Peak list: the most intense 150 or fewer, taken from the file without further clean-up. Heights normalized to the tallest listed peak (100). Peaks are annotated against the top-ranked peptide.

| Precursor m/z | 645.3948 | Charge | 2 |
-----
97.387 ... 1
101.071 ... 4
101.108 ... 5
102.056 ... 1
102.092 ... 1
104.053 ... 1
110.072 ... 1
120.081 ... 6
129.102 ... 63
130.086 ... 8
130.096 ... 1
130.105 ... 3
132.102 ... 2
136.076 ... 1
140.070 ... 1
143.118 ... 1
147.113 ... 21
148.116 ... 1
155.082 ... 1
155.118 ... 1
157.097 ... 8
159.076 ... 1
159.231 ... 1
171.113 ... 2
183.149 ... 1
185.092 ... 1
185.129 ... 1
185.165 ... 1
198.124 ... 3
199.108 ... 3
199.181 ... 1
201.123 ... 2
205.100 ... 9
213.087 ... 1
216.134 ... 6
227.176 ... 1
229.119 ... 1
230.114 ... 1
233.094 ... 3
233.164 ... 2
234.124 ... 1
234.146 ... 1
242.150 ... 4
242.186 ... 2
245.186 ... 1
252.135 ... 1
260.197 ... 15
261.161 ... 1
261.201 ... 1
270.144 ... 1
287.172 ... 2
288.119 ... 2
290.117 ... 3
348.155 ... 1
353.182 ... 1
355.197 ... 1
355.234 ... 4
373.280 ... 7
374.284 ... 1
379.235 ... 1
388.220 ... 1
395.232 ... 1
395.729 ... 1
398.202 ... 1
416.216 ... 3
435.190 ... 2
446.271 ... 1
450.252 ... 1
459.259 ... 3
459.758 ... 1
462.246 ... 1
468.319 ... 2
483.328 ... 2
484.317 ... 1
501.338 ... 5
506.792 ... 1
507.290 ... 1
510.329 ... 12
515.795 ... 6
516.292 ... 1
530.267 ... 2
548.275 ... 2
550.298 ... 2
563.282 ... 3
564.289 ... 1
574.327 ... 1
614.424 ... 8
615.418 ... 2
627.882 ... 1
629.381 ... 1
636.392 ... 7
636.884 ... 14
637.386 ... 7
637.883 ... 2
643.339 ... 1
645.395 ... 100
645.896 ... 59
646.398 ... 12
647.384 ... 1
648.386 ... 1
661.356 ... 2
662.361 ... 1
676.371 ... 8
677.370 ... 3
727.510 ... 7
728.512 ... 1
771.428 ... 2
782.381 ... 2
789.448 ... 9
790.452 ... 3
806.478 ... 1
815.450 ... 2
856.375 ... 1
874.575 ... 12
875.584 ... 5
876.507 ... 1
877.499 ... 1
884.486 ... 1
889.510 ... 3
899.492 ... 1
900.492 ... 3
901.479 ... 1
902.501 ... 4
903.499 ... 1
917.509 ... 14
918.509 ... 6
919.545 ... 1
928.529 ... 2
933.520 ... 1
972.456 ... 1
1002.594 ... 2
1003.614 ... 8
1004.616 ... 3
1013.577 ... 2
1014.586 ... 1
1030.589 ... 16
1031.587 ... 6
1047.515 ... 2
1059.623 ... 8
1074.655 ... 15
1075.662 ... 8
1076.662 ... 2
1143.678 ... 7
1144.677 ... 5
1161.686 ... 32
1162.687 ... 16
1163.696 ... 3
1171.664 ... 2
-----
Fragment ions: 147.113 -> y1 +K; 260.197 -> y2 +L; 373.280 -> y3 +L; 501.338 -> y4 +Q; 614.424 -> y5 +L; 727.510 -> y6 +L; 874.575 -> y7 +F; 1003.614 -> y8 +E; 1074.655 -> y9 +A; 1161.686 -> y10 +S; 216.134 -> b2 +KS; 287.172 -> b3 +A; 416.216 -> b4 +E; 563.282 -> b5 +F; 676.371 -> b6 +L; 789.448 -> b7 +L; 395.232 -> b7^2+; 917.509 -> b8 +Q; 459.259 -> b8^2+; 1030.589 -> b9 +L; 515.795 -> b9^2+; 1143.678 -> b10 +L; 129.102 -> y1-18; 130.086 -> y1-17; 242.186 -> y2-18; 483.328 -> y4-18; 484.317 -> y4-17; 198.124 -> b2-18; 199.108 -> b2-17; 270.144 -> b3-17; 398.202 -> b4-18; 899.492 -> b8-18; 450.252 -> b8-18^2+; 506.792 -> b9-18^2+; 507.290 -> b9-17^2+; 101.108 -> a1; 388.220 -> a4; 636.392 -> precursor-18^2+; 636.884 -> precursor-17^2+; 645.395 -> precursor^2+; 159.076 -> int. SA; 199.181 -> int. LL-28; 227.176 -> int. LL; 233.164 -> int. FL-28; 242.150 -> int. LQ; 261.161 -> int. FL; 288.119 -> int. SAE; 348.155 -> int. AEF; 355.234 -> int. LLQ; 435.190 -> int. SAEF; 468.319 -> int. LLQL; 101.071 -> imm(Q); 102.056 -> imm(E); 120.081 -> imm(F); 130.105 -> y1-18 13C; 148.116 -> y1 13C; 261.201 -> y2 13C; 374.284 -> y3 13C; 459.758 -> b8^2+ 13C; 516.292 -> b9^2+ 13C; 564.289 -> b5 13C; 637.386 -> precursor-17^2+ 13C; 637.883 -> precursor-17^2+ 13C2; 645.896 -> precursor^2+ 13C; 646.398 -> precursor^2+ 13C2; 677.370 -> b6 13C; 728.512 -> y6 13C; 790.452 -> b7 13C; 875.584 -> y7 13C; 918.509 -> b8 13C; 1004.616 -> y8 13C; 1031.587 -> b9 13C; 1075.662 -> y9 13C; 1076.662 -> y9 13C2; 1144.677 -> b10 13C; 1162.687 -> y10 13C; 1163.696 -> y10 13C2
Top candidate: KSAEFLLQLLK
Probability correct: 0.99
Calculated monoisotopic mass: 1288.7755 Da
Precursor error: -0.3 ppm
Cleavages seen: 10 of 10
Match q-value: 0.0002
Stretches of unproven order: none
Likely co-fragmented peptide: TMGIELHPPAII, 2+, precursor 646.36. Ions: 132.102 -> y1; 233.094 -> b2; 245.186 -> y2; 290.117 -> b3; 510.329 -> y5; 647.384 -> y6; 782.381 -> b7; 889.510 -> y8; 1002.594 -> y9; 1059.623 -> y10

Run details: Experimental condition: material: salivary glands (mature females); extract: soluble protein, trypsin digest. The protease used was trypsin. Source instrument: Q Exactive Plus.